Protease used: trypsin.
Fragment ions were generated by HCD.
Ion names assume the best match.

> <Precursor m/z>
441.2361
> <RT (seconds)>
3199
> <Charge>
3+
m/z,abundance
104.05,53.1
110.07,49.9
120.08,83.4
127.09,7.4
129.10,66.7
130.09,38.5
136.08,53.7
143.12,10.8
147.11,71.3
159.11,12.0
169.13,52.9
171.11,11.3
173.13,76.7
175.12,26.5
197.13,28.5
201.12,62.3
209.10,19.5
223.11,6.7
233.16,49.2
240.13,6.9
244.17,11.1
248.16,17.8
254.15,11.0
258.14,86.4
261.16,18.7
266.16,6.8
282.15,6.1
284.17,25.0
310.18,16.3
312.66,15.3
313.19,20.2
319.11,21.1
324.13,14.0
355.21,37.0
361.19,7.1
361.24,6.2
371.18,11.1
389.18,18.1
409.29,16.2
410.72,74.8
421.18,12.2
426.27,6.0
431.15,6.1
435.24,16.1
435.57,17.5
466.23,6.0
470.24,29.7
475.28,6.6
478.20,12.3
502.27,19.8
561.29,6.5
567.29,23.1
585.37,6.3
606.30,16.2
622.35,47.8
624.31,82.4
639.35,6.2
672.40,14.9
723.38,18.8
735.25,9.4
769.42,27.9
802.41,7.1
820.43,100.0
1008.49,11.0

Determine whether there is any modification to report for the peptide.
Yes. Present: deamidation on N10.

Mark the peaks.
147.11 y1 +K
284.17 y2 +H
355.21 y3 +A
470.24 y4 +N[Deamidated]
567.29 y5 +P
624.31 y6 +G
312.66 y6²⁺
723.38 y7 +V
820.43 y8 +P
410.72 y8²⁺
1008.49 y10 +GM
561.29 y11²⁺ +L
201.12 b2 +IS
502.27 b5 +LGM
129.10 y1-H2O
130.09 y1-NH3
266.16 y2-H2O
173.13 a2
143.12 LG-CO internal
169.13 PV-CO internal
171.11 LG internal
197.13 PV internal
209.10 AH internal
240.13 SLG-H2O internal
254.15 PVG internal
258.14 SLG internal
324.13 N[Deamidated]AH internal
389.18 SLGM internal
421.18 PN[Deamidated]AH internal
466.23 PVGPN[Deamidated] internal
104.05 imm. M
110.07 imm. H

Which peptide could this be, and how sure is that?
{"ISLGMPVGPN[Deamidated]AHK": "99%"}

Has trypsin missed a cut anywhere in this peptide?
Missed cleavages: none.

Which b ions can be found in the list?
b2 and b5.

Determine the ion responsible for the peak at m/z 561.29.
m/z 561.29 represents y11²⁺, namely the last 11 residues (LGMPVGPNAHK), charge 2+.